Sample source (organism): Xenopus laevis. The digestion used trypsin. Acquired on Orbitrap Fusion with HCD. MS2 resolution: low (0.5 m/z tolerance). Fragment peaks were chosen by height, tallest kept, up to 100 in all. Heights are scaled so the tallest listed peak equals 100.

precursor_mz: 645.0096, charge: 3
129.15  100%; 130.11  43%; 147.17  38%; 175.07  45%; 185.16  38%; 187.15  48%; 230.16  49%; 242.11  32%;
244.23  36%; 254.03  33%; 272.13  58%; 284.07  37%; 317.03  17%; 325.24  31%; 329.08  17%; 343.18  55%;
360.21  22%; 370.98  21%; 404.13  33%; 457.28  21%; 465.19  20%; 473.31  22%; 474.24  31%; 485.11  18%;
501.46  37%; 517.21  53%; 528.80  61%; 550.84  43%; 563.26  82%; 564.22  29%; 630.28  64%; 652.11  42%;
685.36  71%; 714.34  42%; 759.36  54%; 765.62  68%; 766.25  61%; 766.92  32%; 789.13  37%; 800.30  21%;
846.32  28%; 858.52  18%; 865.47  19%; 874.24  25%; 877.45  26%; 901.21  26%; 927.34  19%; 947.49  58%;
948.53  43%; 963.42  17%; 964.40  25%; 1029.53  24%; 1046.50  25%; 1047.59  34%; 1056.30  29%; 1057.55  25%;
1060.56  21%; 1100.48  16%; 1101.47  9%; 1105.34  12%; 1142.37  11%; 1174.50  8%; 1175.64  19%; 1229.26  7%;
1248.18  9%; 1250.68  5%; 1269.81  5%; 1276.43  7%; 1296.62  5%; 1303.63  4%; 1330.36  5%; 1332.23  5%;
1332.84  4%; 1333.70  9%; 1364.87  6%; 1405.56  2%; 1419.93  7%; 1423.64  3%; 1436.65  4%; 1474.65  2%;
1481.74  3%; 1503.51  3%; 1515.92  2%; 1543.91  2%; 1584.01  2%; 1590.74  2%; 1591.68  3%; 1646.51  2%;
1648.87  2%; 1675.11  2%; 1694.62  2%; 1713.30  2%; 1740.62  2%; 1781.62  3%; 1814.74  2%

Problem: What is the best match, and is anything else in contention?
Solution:
* HLLQAPVDDGQEILQTR, probability 99%

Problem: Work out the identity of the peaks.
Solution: y1 (175.07), y3 (404.13), b4-H2O (474.24), y4 (517.21), b5 (563.26), b5 isotope (564.22), y5 (630.28), b12^2 (652.11), y6 or b7 (759.36), b14^2 (765.62), b10 (1046.50), y10 or b11 (1174.50), b12 (1303.63), y13-H2O (1423.64)

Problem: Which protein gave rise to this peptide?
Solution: Protein transport protein SEC23 (sec23a.L, A0A974H8G8), residues 683 to 699 (other genes whose proteins hold it: 1).

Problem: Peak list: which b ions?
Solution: b5, b10, b12 and b14.

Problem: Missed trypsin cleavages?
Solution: Zero missed sites.

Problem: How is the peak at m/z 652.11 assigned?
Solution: The ion observed at m/z 652.11 is b12^2. It represents the first 12 residues (HLLQAPVDDGQE), charge 2+.